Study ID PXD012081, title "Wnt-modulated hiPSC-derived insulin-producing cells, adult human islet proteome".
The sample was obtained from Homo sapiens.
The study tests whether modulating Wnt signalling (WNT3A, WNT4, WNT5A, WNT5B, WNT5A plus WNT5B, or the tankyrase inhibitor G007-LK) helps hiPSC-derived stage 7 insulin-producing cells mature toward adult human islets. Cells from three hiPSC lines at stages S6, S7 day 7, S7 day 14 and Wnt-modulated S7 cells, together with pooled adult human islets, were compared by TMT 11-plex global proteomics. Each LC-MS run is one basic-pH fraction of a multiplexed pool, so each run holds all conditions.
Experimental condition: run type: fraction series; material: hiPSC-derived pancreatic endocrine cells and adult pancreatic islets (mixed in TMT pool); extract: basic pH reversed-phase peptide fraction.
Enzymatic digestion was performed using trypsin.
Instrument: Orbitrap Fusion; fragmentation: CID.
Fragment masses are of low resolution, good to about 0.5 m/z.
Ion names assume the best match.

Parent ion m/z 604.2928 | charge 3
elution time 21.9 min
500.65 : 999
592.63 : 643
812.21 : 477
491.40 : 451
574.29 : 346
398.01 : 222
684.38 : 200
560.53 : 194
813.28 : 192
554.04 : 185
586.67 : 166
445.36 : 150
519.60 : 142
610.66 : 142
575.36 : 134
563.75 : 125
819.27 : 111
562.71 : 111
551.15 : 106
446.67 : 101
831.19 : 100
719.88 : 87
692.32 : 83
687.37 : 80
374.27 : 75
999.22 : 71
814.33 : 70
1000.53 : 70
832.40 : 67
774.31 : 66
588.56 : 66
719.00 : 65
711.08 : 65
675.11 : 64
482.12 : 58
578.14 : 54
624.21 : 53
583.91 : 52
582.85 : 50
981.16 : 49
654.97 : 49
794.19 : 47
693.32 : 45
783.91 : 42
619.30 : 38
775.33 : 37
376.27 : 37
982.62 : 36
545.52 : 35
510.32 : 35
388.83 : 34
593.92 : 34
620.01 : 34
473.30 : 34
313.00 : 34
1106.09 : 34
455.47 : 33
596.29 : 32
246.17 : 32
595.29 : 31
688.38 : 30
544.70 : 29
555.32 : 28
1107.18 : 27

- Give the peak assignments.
  y(2) +AR = 246.17, y(3) +Q = 374.27, y(4) +A = 445.36, y(5) +E = 574.29, y(6) +I = 687.37, y(8) +GS = 831.19, y(10) 2+ +PA = 500.65, y(11) 2+ +T = 551.15, b(3) +(+229.16)-C(+57.02)M(+15.99)S = 624.21, b(5) +ST = 812.21, b(8) 2+ +PAG = 519.60, b(9) 2+ +S = 562.71, b(10) 2+ +I = 619.30, b(14) 2+ = 819.27, b(9)-H2O 2+ = 554.04, a(3) = 596.29, y(5) isotope = 575.36, y(6) isotope = 688.38, b(5) isotope = 813.28

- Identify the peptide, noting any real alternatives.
  (+229.16)-C(+57.02)M(+15.99)SSTPAGSIEAQAR - 0.99